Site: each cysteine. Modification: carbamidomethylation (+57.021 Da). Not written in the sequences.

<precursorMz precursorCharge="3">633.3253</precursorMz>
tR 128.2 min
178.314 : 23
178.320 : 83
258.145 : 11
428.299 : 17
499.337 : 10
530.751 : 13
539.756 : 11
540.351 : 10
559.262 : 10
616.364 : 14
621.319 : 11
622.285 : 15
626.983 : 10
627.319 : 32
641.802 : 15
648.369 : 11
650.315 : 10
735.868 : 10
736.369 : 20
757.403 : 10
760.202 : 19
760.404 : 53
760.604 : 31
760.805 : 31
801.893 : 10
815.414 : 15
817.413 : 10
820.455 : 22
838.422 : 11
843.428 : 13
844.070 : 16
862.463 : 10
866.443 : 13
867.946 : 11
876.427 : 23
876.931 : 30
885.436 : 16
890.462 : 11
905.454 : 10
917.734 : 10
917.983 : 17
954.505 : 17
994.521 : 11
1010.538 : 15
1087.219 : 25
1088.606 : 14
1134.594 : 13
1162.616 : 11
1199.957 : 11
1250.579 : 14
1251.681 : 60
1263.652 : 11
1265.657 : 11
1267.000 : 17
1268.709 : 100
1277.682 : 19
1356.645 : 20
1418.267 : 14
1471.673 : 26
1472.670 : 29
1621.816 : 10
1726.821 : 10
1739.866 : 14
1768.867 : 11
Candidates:
1) LM[+15.9949]DGATLVSSSGFGDALIK	0.99
Mods: oxidation on M2
Molecular formula: C82H136N20O29S
Theoretical neutral mass: 1896.9503 Da
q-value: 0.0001
Precursor neutral mass: 1896.954 Da
Residues the ladder does not order: L1-M2, D3-T6, L7-V8, G12-F13, A16-I18
Marked peaks: 428.299 z4, 616.364 y6, 622.285 c6, 627.319 p-18^3, 817.413 b8, 820.455 y8, 890.462 y9-17, 994.521 y10, 1162.616 y12-18, 1277.682 z13, 1356.645 c14, 1471.673 c15, 1472.670 c15+i, 1621.816 z17, 1768.867 c18

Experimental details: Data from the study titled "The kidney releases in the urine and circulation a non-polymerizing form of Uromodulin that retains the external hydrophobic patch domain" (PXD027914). Recorded for this sample: organism: Homo sapiens; method: Orbitrap Fusion Lumos, trypsin digest, EThcD. Digestion enzyme: trypsin. The method of fragmentation was EThcD.